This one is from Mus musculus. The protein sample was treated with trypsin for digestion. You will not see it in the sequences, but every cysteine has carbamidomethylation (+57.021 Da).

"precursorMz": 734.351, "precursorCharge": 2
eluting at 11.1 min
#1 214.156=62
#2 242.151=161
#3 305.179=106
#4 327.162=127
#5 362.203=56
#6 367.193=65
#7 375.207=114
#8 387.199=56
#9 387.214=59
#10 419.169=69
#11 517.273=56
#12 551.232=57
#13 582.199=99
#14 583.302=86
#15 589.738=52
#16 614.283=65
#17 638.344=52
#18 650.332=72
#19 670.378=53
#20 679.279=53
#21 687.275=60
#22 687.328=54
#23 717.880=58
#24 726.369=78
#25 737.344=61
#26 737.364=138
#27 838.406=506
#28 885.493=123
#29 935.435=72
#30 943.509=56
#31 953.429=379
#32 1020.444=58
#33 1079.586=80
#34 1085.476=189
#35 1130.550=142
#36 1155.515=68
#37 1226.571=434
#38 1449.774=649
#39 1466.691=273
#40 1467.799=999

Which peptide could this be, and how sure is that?
  LQAAMDTSFQMPK (99%)

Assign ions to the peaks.
a2 (214.16); b2 (242.15); b4-NH3 (367.19); y3 (375.21); y5 (650.33); y6 (737.36); y7 (838.41); y8-H2O (935.44); y8 (953.43); y10 (1155.52); y11 (1226.57)

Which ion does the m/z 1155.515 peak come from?
m/z: 1155.515 | Ion: y10 | Description: the last 10 residues (AMDTSFQMPK), charge 1+

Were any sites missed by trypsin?
No missed sites.

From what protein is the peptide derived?
Cilia- and flagella-associated protein 91 (Cfap91, Q8BRC6), residues 116 to 128.